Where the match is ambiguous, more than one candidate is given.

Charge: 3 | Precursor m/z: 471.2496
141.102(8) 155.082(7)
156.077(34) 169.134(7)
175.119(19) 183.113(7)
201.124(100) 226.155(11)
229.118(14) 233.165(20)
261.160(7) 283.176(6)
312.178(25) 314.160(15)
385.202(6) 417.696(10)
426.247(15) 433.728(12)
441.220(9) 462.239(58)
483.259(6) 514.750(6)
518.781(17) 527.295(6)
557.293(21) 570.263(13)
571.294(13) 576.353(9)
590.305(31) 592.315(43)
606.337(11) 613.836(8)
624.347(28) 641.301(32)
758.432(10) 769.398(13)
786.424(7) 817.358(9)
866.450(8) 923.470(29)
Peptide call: DLFIGPKAEEHR (uncertain, 50%); or DIFIGPKAEEHR (uncertain, 50%)
The I/L forms fit the peaks equally well.
Measured neutral mass: 1410.727 Da
Annotated peaks under the best match: 155.082 [int(GP)]; 175.119 [y1]; 201.124 [a2]; 226.155 [int(PK)]; 229.118 [b2]; 233.165 [int(LF-CO)]; 261.160 [int(LF)]; 283.176 [int(GPK)]; 312.178 [y2]; 385.202 [y6++]; 433.728 [y7++]; 441.220 [y3]; 462.239 [y8++]; 518.781 [y9++]; 570.263 [y4]; 592.315 [y10++]; 641.301 [y5]; 769.398 [y6]; 866.450 [y7]; 923.470 [y8]

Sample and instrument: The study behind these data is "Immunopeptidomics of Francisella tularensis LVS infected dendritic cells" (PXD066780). These are peptides measured without any protease digest. The experiment used Q Exactive as its mass spectrometer.